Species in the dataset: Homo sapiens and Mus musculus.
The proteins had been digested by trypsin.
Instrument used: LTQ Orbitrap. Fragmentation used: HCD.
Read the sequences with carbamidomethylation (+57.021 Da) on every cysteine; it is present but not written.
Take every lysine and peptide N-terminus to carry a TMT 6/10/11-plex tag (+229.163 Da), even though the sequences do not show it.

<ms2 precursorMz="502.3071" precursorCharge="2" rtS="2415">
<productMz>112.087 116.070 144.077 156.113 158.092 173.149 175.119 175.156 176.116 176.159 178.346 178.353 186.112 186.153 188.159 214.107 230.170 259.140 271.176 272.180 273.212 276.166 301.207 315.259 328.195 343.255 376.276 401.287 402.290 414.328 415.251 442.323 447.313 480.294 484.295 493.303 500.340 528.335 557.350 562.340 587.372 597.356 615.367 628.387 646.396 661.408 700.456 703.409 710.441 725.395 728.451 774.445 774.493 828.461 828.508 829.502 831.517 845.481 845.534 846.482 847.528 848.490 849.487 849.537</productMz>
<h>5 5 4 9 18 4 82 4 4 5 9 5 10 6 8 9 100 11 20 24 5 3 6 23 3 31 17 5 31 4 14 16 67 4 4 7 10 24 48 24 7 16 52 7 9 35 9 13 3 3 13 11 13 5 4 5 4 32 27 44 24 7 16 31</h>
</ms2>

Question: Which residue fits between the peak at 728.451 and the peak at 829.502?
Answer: Measured gap 101.051 versus residue mass 101.048: a match to threonine (T).

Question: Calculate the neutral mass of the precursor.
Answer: 1002.600 Da; that is (m/z − 1.00728) times 2.

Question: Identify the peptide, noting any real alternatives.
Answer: {"AGGLSLTR": "99%"}

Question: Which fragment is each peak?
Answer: 112.087 -> imm(R-NH3), 158.092 -> y1-NH3, 175.119 -> y1, 230.170 -> tag ion, 259.140 -> y2-NH3, 273.212 -> a1, 276.166 -> y2, 301.207 -> b1, 415.251 -> b3, 493.303 -> p-H2O 2+, 500.340 -> a4, 528.335 -> b4, 587.372 -> a5, 597.356 -> b5-H2O, 615.367 -> b5, 700.456 -> a6, 703.409 -> y7, 710.441 -> b6-H2O, 728.451 -> b6, 829.502 -> b7

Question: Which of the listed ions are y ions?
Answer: y1, y2 and y7.

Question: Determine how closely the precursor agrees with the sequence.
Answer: With a calculated m/z of 502.3085, the error comes to -2.8 ppm.

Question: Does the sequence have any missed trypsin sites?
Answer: None.

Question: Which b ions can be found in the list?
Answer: b1, b3, b4, b5, b6 and b7.